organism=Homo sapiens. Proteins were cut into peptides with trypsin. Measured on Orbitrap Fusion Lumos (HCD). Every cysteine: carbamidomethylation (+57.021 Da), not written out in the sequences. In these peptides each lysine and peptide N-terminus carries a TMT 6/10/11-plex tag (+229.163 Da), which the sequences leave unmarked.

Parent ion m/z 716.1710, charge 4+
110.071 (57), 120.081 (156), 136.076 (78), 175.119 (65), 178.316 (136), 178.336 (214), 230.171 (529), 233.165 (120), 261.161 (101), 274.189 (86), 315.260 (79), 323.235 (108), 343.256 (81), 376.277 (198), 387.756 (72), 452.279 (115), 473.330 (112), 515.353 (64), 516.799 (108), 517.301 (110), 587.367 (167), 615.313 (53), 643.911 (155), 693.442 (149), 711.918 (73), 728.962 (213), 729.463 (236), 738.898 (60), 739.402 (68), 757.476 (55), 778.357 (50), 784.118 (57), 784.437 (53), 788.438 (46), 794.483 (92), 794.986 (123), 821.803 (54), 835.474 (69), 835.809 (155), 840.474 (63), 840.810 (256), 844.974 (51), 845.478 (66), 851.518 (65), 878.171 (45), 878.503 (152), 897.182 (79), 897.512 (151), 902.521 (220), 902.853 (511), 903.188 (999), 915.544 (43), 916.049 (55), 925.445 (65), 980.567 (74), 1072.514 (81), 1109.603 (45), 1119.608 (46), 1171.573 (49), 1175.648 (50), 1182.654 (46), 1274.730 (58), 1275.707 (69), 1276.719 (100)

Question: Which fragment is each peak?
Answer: 376.277 y1 | 323.235 y3++ | 387.756 y4++ | 452.279 y5++ | 516.799 y6++ | 1274.730 y8 | 738.898 y10++ | 788.438 y11++ | 844.974 y12++ | 840.474 y18+++ | 343.256 b1 | 587.367 b7++ | 643.911 b8++ | 693.442 b9++ | 728.962 b10++ | 794.483 b11++ | 915.544 b13++ | 515.353 y2-NH3 | 757.476 y4-NH3 | 315.260 a1 | 711.918 prec-NH3++++ | 230.171 whole tag | 517.301 y6++ isotope | 729.463 b10++ isotope | 739.402 y10++ isotope | 794.986 b11++ isotope | 845.478 y12++ isotope | 916.049 b13++ isotope

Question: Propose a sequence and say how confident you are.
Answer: IGISKSELVAMLEEEELRK
Certainty: confident, 99%

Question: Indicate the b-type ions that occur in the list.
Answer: b1, b7, b8, b9, b10, b11 and b13.

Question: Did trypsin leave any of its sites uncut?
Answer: 2 found, after K5 and R18.

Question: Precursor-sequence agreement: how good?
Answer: With a calculated m/z of 716.1711, the error comes to -0.1 ppm.

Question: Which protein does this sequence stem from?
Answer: ADP-ribosylation factor-like protein 1 (ARL1, P40616), residues 100 to 118.